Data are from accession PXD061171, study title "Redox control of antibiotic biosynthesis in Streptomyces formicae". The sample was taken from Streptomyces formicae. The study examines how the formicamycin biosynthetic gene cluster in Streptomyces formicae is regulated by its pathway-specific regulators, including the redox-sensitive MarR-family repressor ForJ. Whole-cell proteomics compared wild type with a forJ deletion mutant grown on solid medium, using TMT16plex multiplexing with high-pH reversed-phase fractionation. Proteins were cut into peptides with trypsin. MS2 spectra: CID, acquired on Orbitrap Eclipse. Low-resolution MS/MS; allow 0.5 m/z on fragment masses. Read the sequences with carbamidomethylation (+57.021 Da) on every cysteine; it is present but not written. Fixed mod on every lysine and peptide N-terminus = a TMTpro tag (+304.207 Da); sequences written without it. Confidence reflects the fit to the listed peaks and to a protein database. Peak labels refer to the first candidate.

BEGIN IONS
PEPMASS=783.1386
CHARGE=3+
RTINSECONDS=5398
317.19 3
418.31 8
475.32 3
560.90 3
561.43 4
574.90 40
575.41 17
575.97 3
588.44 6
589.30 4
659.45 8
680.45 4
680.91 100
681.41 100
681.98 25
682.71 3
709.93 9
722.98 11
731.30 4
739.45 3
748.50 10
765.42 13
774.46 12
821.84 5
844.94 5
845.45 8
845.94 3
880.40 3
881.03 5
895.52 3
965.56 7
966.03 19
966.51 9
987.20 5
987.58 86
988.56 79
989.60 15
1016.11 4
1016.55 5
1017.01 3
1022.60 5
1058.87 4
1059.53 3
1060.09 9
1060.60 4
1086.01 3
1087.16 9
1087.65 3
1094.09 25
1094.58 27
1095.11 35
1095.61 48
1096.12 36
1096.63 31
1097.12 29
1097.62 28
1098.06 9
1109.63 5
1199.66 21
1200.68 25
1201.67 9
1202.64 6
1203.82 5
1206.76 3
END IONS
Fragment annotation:
* 317.19 = y3
* 418.31 = b1
* 475.32 = b2
* 574.90 = b6++
* 588.44 = b3
* 659.45 = b4
* 681.41 = b8++
* 765.42 = b10++
* 844.94 = y13++
* 966.03 = y16++
* 987.58 = y9
* 1016.11 = b14++
* 1087.16 = b16++
* 1199.66 = y11
Putative peptide: LGLAGKPDPALFLEAAR
Confidence: 99%
Formula: C96[13C]14H181N23[15N]4O28 | Matched intensity: 31% | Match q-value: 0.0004 | Protein match: Beta-phosphoglucomutase (KY5_7209, A0A291QL20) | Protein's organism: Streptomyces formicae | Precursor neutral mass: 2346.394 Da | Stretches of unproven order: G5-K6, P7-D8, P9-A10, L11-E14